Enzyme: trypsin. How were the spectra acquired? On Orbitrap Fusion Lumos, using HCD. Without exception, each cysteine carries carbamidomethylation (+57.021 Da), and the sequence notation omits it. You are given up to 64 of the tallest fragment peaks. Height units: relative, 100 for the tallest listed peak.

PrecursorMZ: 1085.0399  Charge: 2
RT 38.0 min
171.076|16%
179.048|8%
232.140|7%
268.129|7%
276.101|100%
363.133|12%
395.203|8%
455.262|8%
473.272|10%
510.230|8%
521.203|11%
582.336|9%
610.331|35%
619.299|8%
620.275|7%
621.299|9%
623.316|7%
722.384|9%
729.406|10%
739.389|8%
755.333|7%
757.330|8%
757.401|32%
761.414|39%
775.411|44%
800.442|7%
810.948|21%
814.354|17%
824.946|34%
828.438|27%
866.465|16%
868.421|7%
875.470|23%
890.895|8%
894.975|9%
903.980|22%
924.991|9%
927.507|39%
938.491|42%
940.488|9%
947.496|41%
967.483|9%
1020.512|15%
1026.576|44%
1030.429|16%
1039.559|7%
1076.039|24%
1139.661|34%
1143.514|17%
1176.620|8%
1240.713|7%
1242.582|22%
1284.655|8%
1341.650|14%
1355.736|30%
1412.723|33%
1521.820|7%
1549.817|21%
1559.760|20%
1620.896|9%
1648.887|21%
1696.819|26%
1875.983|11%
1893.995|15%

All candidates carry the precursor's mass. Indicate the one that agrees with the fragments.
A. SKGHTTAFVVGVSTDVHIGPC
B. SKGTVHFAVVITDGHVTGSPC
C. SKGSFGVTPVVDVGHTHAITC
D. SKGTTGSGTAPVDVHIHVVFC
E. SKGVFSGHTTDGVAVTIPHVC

B, peptide SKGTVHFAVVITDGHVTGSPC.

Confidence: firm, 99%
Annotated peaks: y1 at 179.048, y2 at 276.101, y3 at 363.133, internal GTVH at 395.203, b5-H2O at 455.262, b5 at 473.272, y5 at 521.203, a6 at 582.336, b6 at 610.331, y6 at 620.275, a7 at 729.406, b7-H2O at 739.389, y7 at 757.330, b7 at 757.401, b15++ at 775.411, a8 at 800.442, y8 at 814.354, b16++ at 824.946, b8 at 828.438, b17-H2O++ at 866.465, b17++ at 875.470, b18-H2O++ at 894.975, b18++ at 903.980, b9 at 927.507, b19-H2O++ at 938.491, b19++ at 947.496, b10 at 1026.576, y10 at 1030.429, prec-H2O++ at 1076.039, b11 at 1139.661, y11 at 1143.514, b12 at 1240.713, y12 at 1242.582, y13 at 1341.650, b13 at 1355.736, a15 at 1521.820, b15 at 1549.817, y15 at 1559.760, a16 at 1620.896, b16 at 1648.887, y16 at 1696.819, b19-H2O at 1875.983, b19 at 1893.995